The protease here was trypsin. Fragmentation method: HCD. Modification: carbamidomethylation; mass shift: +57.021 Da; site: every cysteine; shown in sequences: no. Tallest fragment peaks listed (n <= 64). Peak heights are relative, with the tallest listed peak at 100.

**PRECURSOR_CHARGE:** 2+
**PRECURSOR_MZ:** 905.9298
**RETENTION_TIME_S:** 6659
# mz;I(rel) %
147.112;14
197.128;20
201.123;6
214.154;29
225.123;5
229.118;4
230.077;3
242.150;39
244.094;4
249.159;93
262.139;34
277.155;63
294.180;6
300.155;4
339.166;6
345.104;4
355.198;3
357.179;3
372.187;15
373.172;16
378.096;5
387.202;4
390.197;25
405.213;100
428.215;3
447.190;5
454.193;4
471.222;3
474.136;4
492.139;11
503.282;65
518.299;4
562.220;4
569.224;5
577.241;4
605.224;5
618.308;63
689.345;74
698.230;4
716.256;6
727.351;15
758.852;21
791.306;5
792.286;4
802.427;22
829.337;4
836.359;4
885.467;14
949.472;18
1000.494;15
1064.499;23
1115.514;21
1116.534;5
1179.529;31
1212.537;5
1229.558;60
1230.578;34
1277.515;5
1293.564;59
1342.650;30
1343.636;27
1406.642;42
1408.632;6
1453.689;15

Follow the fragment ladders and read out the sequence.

The precursor at m/z 905.9298, charge 2+, has a neutral mass of 1809.845 Da.

y ions: C-terminus first, starting mass water plus a proton (19.018):
y1 147.112: +128.094 = K
y2 262.139: +115.027 = D
y3 390.197: +128.058 = Q
y4 503.282: +113.085 = L/I
y5 618.308: +115.026 = D
y6 689.345: +71.037 = A
y7 802.427: +113.082 = L/I
y8 949.472: +147.045 = M(+15.99)
y9 1064.499: +115.027 = D
y10 1179.529: +115.030 = D
y11 1293.564: +114.035 = N
y12 1406.642: +113.078 = L/I
Taking the last y ion from MH+ leaves 404.21 = a gap of unknown composition

In the b series, reading runs from the N-terminus and begins at a proton (1.007):
b2 277.155: +276.148 = a gap that fits L/I + Y (order open)
b3 405.213: +128.058 = Q
b4 518.299: +113.086 = L/I

Putting the steps together: [gap 276.148]QLNDDM[+15.9949]LADLQDK. This is not a full sequence. L is written for L/I.

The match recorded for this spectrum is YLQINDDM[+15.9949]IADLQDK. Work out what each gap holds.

276.148: YL, 276.147 by calculation
Total: 1809.845 Da calculated, 1809.845 Da from the precursor.

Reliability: secure
Peak identities: y1 at 147.112 | int(DL-CO) at 201.123 | int(LQ-CO) at 214.154 | int(DL) at 229.118 | int(ND) at 230.077 | int(LQ) at 242.150 | int(QD) at 244.094 | a2 at 249.159 | y2 at 262.139 | b2 at 277.155 | int(IAD) at 300.155 | int(NDD) at 345.104 | int(DLQ) at 357.179 | y3-H2O at 372.187 | y3-NH3 at 373.172 | int(DDM[+15.9949]) at 378.096 | b3-H2O at 387.202 | y3 at 390.197 | b3 at 405.213 | int(ADLQ) at 428.215 | int(DM[+15.9949]IA) at 447.190 | int(QIND) at 471.222 | int(NDDM[+15.9949]) at 492.139 | y4 at 503.282 | b4 at 518.299 | y5 at 618.308 | y6 at 689.345 | y13-H2O++ at 758.852 | y7 at 802.427 | y8-CH4SO at 885.467 | y8 at 949.472 | y9-CH4SO at 1000.494 | y9 at 1064.499 | y10-CH4SO at 1115.514 | y10 at 1179.529 | y11-CH4SO at 1229.558 | y11 at 1293.564 | y12-CH4SO at 1342.650 | y12 at 1406.642